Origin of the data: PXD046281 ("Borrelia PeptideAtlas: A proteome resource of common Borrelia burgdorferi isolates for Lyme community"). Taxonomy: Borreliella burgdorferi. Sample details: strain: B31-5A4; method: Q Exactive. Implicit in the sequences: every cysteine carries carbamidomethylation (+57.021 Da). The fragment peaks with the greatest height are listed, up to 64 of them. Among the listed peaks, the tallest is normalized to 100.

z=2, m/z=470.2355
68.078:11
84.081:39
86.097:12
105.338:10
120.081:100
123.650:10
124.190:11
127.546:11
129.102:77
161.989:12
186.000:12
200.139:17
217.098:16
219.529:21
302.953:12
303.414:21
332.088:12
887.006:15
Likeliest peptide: unknown